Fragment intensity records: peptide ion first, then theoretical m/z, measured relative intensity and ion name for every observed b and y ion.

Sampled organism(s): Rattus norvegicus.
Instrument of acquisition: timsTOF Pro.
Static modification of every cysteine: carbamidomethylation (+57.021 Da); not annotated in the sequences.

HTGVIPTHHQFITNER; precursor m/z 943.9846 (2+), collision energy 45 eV
395.204	71% [b4+]
508.288	90% [b5+]
519.252	85% [y4+]
779.405	88% [y6+]
843.447	33% [b8+]
907.463	100% [y7+]
980.506	91% [b9+]
1044.522	72% [y8+]
1282.629	13% [y10+]
1379.682	33% [y11+]
1492.766	52% [y12+]

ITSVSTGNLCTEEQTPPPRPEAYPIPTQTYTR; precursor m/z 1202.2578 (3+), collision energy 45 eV
540.278	61% [y4+]
620.322	100% [y10++]
769.384	28% [y6+]
866.437	43% [y7+]
943.992	81% [y16++]
979.521	39% [y8+]
992.518	61% [y17++]
1043.042	55% [y18++]
1076.573	34% [y9+]
1236.114	66% [y21++]
1265.100	27% [b23++]
1366.653	80% [y23++]
1536.769	25% [y13+]
1602.767	71% [y28++]

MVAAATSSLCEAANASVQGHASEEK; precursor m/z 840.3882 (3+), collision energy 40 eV
231.116	62% [b2+]
302.153	60% [b3+]
373.190	52% [b4+]
444.228	12% [b5+]
545.275	42% [b6+]
563.267	59% [y5+]
632.307	76% [b7+]
664.315	85% [y13++]
700.326	55% [y6+]
757.348	73% [y7+]
764.355	86% [y15++]
844.371	88% [y16++]
885.406	20% [y8+]
900.913	82% [y17++]
944.429	100% [y18++]
978.949	70% [b20++]
984.474	46% [y9+]
987.945	56% [y19++]
1038.469	61% [y20++]
1073.987	83% [y21++]
1109.506	65% [y22++]
1145.024	56% [y23++]
1256.587	29% [y12+]
1327.624	57% [y13+]

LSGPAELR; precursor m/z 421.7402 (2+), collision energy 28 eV
288.203	8% [y2+]
417.246	9% [y3+]
488.283	24% [y4+]
585.336	25% [y5+]
642.357	34% [y6+]
729.389	100% [y7+]